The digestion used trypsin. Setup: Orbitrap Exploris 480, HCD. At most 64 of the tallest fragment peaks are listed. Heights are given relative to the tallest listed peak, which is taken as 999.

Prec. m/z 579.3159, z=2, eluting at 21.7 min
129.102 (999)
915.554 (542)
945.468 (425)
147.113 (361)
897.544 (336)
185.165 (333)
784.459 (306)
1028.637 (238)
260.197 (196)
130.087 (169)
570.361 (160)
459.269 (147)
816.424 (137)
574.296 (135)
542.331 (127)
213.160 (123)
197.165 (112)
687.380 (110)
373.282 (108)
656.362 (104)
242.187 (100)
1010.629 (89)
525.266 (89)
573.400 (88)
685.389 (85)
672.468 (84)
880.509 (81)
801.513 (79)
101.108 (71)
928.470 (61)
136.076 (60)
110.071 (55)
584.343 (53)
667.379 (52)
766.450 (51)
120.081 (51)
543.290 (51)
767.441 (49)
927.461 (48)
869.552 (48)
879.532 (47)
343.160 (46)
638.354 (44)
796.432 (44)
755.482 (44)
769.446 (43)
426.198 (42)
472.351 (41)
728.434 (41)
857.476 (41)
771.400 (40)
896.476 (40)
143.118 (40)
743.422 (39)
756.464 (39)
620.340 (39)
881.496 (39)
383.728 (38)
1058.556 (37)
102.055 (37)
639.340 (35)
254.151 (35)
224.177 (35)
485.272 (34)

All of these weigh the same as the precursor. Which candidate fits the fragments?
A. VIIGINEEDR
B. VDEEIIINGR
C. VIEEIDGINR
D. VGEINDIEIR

C fits best.

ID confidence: 0.99
Fragment assignments:
102.055: E immonium
185.165: a2
213.160: b2
459.269: y4
574.296: y5
687.380: y6
816.424: y7
927.461: y8-H2O
945.468: y8
1058.556: y9
Likely interfering peptide: KINEVTVLIK [z=2] - y1 147.113, b2 242.187, y2 260.197, y3 373.282, y4 472.351, b4 485.272, y5 573.400, b5 584.343, y6 672.468, b6 685.389, b7 784.459, y7 801.513, b8 897.544, y8 915.554, b9 1010.629, y9 1028.637